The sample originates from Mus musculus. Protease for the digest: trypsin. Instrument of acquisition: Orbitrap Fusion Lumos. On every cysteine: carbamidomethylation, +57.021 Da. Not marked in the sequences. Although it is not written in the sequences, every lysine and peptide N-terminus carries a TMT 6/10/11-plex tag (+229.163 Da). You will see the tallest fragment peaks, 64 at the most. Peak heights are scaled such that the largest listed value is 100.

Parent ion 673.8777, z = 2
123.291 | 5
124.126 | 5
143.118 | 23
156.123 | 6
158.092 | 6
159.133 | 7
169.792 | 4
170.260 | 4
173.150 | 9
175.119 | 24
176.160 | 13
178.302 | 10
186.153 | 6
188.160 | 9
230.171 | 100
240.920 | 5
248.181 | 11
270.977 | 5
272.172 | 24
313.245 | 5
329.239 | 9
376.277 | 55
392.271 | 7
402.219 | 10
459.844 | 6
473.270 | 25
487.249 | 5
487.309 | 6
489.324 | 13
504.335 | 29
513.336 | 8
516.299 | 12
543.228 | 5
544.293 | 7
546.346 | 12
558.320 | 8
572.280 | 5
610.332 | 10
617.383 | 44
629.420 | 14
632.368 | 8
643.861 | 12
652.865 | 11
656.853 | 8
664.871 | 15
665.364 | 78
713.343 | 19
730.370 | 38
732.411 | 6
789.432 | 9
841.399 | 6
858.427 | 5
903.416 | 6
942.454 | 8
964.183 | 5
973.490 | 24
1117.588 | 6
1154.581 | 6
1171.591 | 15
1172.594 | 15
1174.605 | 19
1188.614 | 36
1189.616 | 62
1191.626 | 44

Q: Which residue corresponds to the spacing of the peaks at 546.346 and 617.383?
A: The gap is 71.037, which matches alanine (A), residue mass 71.037.

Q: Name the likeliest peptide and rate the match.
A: GDRGDAGP[Oxidation]K
How sure: 90%

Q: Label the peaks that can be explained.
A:
- tag ion, 230.171
- y1, 376.277
- b2, 402.219
- y7^2+, 473.270
- y2, 489.324
- y3, 546.346
- b3, 558.320
- y4, 617.383
- parent-H2O^2+, 664.871
- parent-NH3^2+, 665.364
- b5-NH3, 713.343
- b5, 730.370
- y5, 732.411
- y6, 789.432
- b7-NH3, 841.399
- b7, 858.427

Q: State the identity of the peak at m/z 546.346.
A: m/z 546.346, ion y3, the last 3 residues (GPK), charge 1+.

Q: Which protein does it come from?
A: Collagen alpha-1(I) chain (Col1a1, P11087), residues 732 to 740.